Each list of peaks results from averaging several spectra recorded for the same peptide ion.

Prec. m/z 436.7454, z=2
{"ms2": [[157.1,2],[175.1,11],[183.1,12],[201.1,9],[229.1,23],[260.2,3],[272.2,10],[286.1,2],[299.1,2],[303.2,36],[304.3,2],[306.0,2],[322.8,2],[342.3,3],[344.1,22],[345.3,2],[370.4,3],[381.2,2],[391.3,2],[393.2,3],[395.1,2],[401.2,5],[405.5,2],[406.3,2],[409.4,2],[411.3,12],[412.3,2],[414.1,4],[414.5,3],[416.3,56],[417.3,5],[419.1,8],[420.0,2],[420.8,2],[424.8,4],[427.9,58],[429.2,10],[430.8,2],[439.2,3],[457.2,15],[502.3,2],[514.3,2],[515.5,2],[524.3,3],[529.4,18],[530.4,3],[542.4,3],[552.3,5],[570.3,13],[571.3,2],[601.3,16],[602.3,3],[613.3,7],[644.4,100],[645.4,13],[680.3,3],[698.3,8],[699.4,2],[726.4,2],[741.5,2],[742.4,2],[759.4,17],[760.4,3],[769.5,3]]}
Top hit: LDDLIQR
Reliability: toss-up, 50%
Alternative assignments: LDDILQR (toss-up, 50%)
Mass alone cannot separate the I and L versions.
Fragment matches under the best match: 175.1 [y1], 201.1 [a2], 229.1 [b2], 303.2 [y2], 344.1 [b3], 416.3 [y3], 417.3 [y3 iso1], 427.9 [precursor-H2O 2+], 429.2 [a4], 439.2 [b4-H2O], 457.2 [b4], 529.4 [y4], 530.4 [y4 iso1], 552.3 [b5-H2O], 570.3 [b5], 571.3 [b5 iso1], 644.4 [y5], 645.4 [y5 iso1], 680.3 [b6-H2O], 698.3 [b6], 699.4 [b6 iso1], 742.4 [y6-NH3], 759.4 [y6], 760.4 [y6 iso1]

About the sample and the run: The sample was prepared from Schizosaccharomyces pombe. Method used for fragmentation: CID. The fragment scans are low resolution (about ±0.5 m/z).